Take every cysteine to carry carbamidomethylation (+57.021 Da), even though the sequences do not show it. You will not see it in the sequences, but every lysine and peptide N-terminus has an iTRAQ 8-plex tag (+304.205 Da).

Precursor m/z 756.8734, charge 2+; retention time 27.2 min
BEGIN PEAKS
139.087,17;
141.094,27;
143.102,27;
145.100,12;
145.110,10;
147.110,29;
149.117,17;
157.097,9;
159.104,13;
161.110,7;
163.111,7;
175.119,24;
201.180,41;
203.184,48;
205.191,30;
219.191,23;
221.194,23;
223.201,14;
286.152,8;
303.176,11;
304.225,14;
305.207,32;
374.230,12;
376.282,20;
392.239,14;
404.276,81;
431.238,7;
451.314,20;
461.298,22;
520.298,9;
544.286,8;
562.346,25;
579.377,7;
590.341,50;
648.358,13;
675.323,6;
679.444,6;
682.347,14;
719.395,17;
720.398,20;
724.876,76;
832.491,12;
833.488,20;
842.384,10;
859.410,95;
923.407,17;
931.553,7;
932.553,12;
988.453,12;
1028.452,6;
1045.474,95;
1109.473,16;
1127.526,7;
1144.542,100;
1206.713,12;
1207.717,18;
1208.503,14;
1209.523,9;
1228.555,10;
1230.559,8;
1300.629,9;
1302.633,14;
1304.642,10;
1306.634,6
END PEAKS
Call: VGEPSMSAM(ox)QR
Certainty: 55%
Alternatives: VGEPSM(ox)SAMQR [45%]
Ions assigned for the leading candidate:
y(1): 175.119
y(2)-NH3: 286.152
y(2): 303.176
a(1): 376.282
b(1): 404.276
b(2): 461.298
y(5)-CH4SO: 544.286
a(3): 562.346
b(3): 590.341
y(6)-CH4SO: 675.323
parent-CH4SO^2: 724.876
y(8)-CH4SO: 859.410
y(8): 923.407
y(9)-CH4SO: 988.453
y(10)-CH4SO: 1045.474
y(10): 1109.473

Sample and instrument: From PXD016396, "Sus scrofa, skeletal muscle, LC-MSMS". Sample: Sus scrofa domesticus. Muscle lysed in SDS/urea buffer with PMSF, reduced with TCEP, alkylated with iodoacetamide, trypsin digested, iTRAQ 8-plex labelled, pooled and fractionated; nano-LC-MS/MS on an Orbitrap instrument. The sample: run type: fraction series; strain: Duroc x Landrace x Large White crossbred; material: longissimus dorsi skeletal muscle; multiplexed diets: control (1.31% lysine), lysine deficiency (0.83% lysine), lysine rescue, pooled reference; fraction: 14. The digesting enzyme was trypsin. These are HCD spectra acquired on Orbitrap Fusion.